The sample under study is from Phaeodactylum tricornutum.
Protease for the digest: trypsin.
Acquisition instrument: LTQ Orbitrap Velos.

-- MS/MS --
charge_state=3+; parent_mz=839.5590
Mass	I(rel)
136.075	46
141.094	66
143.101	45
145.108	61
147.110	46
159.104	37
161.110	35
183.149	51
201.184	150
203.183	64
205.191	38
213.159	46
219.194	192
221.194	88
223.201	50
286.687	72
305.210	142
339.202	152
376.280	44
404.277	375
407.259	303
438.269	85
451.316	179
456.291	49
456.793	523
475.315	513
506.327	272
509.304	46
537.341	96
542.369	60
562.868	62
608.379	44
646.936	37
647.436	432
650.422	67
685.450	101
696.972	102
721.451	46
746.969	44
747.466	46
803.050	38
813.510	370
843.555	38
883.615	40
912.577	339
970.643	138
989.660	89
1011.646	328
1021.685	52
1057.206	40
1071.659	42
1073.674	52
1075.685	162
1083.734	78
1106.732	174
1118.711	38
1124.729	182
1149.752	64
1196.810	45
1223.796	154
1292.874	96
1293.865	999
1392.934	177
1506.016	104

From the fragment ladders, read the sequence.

Converting the precursor at m/z 839.5590 (3+) to neutral mass gives 2515.655 Da.

Take water plus a proton (19.018) as the start and read the y series from the C-terminus:
y1 451.316: +432.298 = K(+304.21)
y2 883.615: +432.299 = K(+304.21)
y3 970.643: +87.028 = S
y4 1083.734: +113.091 = L/I
y5 1196.810: +113.076 = L/I
y6 1293.865: +97.055 = P
y7 1392.934: +99.069 = V
y8 1506.016: +113.082 = L/I
Final y -> MH+: 1010.65 = a gap of unknown composition

b ions: N-terminus first, starting mass one proton (1.007):
b1 404.277: +403.270 = V with the terminal +304.21
b2 475.315: +71.038 = A
b4 685.450: +210.135 = a gap that could be L/I + P
b5 813.510: +128.060 = Q
b6 912.577: +99.067 = V
b7 1011.646: +99.069 = V
b8 1124.729: +113.083 = L/I
b9 1223.796: +99.067 = V

Combined: (+304.21)-VA[210.135]QVVLVPLLSK(+304.21)K(+304.21). These steps give only the mass of each gap. Leu and Ile weigh the same, so both are written L.

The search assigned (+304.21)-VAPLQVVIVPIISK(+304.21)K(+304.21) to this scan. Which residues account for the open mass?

PL weighs 210.137, for the gap of 210.135.
Total: 2515.660 Da calculated, 2515.655 Da from the precursor.

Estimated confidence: confident, 99%
Fragment ions:
* 451.316 = y1
* 883.615 = y2
* 970.643 = y3
* 1083.734 = y4
* 542.369 = y4^2
* 1196.810 = y5
* 1293.865 = y6
* 647.436 = y6^2
* 1392.934 = y7
* 696.972 = y7^2
* 1506.016 = y8
* 803.050 = y9^2
* 1021.685 = y13^2
* 404.277 = b1
* 475.315 = b2
* 685.450 = b4
* 813.510 = b5
* 912.577 = b6
* 1011.646 = b7
* 1124.729 = b8
* 1223.796 = b9
* 376.280 = a1
* 213.159 = internal-VI
* 339.202 = internal-PLQ
* 438.269 = internal-PLQV
* 537.341 = internal-PLQVV
* 650.422 = internal-PLQVVI
* 843.555 = internal-PIISK(+304.21)
* 305.210 = tag ion